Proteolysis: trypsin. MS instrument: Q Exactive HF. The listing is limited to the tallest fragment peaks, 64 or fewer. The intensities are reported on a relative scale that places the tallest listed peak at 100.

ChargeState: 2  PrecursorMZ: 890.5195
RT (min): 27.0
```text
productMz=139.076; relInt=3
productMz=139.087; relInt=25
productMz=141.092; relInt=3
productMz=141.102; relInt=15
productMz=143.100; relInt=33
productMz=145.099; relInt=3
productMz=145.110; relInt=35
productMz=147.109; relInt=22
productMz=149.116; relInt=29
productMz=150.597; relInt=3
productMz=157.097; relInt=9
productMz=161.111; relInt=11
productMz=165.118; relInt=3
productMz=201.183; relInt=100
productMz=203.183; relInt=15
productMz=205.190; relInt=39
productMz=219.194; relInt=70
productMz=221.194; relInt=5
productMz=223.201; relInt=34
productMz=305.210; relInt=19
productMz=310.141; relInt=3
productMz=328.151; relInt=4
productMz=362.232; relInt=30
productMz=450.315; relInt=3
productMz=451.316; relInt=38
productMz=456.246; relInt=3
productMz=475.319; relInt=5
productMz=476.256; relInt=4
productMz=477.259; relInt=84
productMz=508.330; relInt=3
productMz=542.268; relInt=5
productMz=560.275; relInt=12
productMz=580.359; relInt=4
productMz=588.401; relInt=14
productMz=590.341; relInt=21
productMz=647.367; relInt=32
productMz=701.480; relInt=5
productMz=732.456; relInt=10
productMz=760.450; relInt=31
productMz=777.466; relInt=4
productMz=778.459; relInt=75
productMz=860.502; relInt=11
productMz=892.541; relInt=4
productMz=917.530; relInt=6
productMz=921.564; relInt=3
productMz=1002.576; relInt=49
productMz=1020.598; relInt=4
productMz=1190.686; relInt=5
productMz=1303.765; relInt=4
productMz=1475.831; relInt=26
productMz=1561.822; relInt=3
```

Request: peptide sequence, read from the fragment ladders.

At charge 2+, a precursor m/z of 890.5195 gives a neutral mass of 1779.024 Da.

The y ions, taken from the C-terminus, build up from water plus a proton (19.018):
y1 451.316: +432.298 = K(+304.21)
y2 580.359: +129.043 = E
y4 778.459: +198.100 = possibly P + T
y6 1020.598: +242.139 = possibly E + L/I
y8 1190.686: +170.088 = possibly A + V, or G + L/I
y9 1303.765: +113.079 = L/I
Taking the last y ion from MH+ leaves 476.27 = possibly D + G, after taking off the terminal +304.21

The b ladder begins at 1.007 (a proton) and is read from the N-terminus:
b1 362.232: +361.225 = G with the terminal +304.21
b2 477.259: +115.027 = D
b3 590.341: +113.082 = L/I
b4 647.367: +57.026 = G
b5 760.450: +113.083 = L/I
b7 1002.576: +242.126 = possibly E + L/I

Result: [iTRAQ8plex]-GDLGL[242.126 Da][198.100 Da]EK[iTRAQ8plex], incomplete where a mass is shown. Leu and Ile weigh the same, so both are written L.

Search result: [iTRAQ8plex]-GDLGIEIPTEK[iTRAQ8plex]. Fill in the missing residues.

Gap 242.126 -> EI (242.127)
Gap 198.100 -> PT (198.100)
The peptide's calculated mass is 1779.024 Da.

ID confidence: very high, 99%
Annotated peaks: 451.316: y1, 580.359: y2, 778.459: y4, 1020.598: y6, 1190.686: y8, 1303.765: y9, 362.232: b1, 477.259: b2, 590.341: b3, 647.367: b4, 760.450: b5, 1002.576: b7, 732.456: a5, 310.141: internal-PTE-H2O, 328.151: internal-PTE, 305.210: intact tag